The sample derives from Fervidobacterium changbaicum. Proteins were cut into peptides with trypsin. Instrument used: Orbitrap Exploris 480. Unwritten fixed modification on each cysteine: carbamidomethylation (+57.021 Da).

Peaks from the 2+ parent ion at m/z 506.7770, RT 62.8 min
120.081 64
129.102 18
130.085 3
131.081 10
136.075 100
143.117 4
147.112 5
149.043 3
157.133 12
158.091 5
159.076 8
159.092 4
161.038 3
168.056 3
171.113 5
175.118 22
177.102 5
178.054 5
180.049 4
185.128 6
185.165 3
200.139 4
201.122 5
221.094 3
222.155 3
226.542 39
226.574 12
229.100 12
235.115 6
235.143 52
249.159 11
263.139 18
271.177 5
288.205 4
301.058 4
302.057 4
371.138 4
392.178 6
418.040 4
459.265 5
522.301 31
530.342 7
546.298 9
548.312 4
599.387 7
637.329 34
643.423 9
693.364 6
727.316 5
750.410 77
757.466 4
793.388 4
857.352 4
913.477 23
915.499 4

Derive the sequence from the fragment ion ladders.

Taking the precursor at m/z 506.7770 with its charge of 2+, we get a neutral mass of 1011.539 Da.

We read the y series from the C-terminus, starting from water plus a proton (19.018):
y1 175.118: +156.100 = R
y2 288.205: +113.087 = L/I
y4 522.301: +234.096 = a gap that may be A + Y, or F + S, or H + P (this step gives no order)
y5 637.329: +115.028 = D
y6 750.410: +113.081 = L/I
y7 913.477: +163.067 = Y
Step from the last y ion to MH+: 99.07 = V

Together the steps give VYLD[234.096]LR, with each open stretch written as its mass. L = Leu or Ile.

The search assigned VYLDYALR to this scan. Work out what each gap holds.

YA weighs 234.100, for the gap of 234.096.
The peptide's calculated mass is 1011.539 Da.

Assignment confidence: 0.99
Assigned peaks: 136.075 -> imm(Y), 157.133 -> AL-28 internal, 158.091 -> y1-17, 175.118 -> y1, 185.128 -> AL internal, 235.143 -> a2, 263.139 -> b2, 271.177 -> y2-17, 288.205 -> y2, 392.178 -> YLD internal, 522.301 -> y4, 637.329 -> y5, 750.410 -> y6, 913.477 -> y7